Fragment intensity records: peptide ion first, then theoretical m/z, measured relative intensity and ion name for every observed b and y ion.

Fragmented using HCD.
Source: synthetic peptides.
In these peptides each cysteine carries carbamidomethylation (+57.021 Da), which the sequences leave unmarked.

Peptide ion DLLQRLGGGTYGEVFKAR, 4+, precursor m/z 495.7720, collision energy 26
229.118=13 b2
310.698=1 y5²⁺
313.685=1 b5²⁺
342.202=2 b3
403.730=2 y7²⁺
485.261=3 y8²⁺
504.276=7 y14³⁺
521.319=3 y4
546.962=39 y15³⁺
564.296=1 y10²⁺
578.977=4 b16³⁺
584.657=100 y16³⁺
592.807=4 y11²⁺
620.388=2 y5
621.317=7 y12²⁺
626.362=3 b5
677.859=1 y13²⁺
806.452=2 y7

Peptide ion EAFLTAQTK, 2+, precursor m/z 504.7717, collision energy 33
147.113=6 y1
201.087=24 b2
248.160=23 y2
331.198=1 y6²⁺
348.155=7 b3
376.219=12 y3
447.256=36 y4
548.304=100 y5
661.388=49 y6
808.456=27 y7
879.493=3 y8

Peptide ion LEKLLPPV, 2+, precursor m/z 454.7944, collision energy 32
118.086=5 y1
215.139=99 y2
243.134=10 b2
312.192=100 y3
333.731=50 y6²⁺
347.729=8 b6²⁺
371.229=7 b3
425.276=2 y4
484.313=26 b4
597.397=20 b5
666.455=15 y6
694.450=12 b6
795.497=4 y7

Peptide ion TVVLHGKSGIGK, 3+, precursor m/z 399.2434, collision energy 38
147.113=17 y1
201.123=26 b2
204.134=49 y2
300.192=2 b3
317.218=6 y3
374.240=9 y4
392.227=100 y8²⁺
448.769=12 y9²⁺
461.272=22 y5
498.303=4 y10²⁺
589.367=8 y6
646.388=46 y7
783.447=17 y8
896.531=2 y9

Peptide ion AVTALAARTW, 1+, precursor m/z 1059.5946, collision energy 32
272.160=22 b3
306.145=26 y2
343.198=56 b4
456.282=48 b5
527.319=48 b6
533.283=18 y4
598.356=18 b7
754.457=100 b8
855.505=38 b9

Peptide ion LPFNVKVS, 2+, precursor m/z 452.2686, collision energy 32
106.050=6 y1
205.118=17 y2
211.144=13 b2
333.213=16 y3
358.213=3 b3
395.727=100 y7²⁺
399.747=2 b7²⁺
432.282=8 y4
472.255=8 b4
546.325=24 y5
571.324=10 b5
693.393=34 y6
699.419=7 b6
790.446=14 y7
798.487=1 b7

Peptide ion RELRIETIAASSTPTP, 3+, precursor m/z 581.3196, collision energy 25
116.071=33 y1
217.118=1 y2
314.171=15 y3
541.819=1 b9²⁺
577.338=3 b10²⁺
620.854=4 b11²⁺
664.370=8 b12²⁺
714.894=100 b13²⁺
813.944=77 b15²⁺

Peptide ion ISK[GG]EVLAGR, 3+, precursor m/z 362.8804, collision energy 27
152.092=1 y3²⁺
175.119=13 y1
201.123=7 b2
208.634=7 y4²⁺
232.140=20 y2
286.656=2 b4²⁺
303.178=100 y3
322.690=3 y6²⁺
416.262=73 y4
443.261=5 b3
443.759=4 y7²⁺
487.275=4 y8²⁺
515.330=17 y5
572.304=9 b4
644.373=21 y6
671.372=12 b5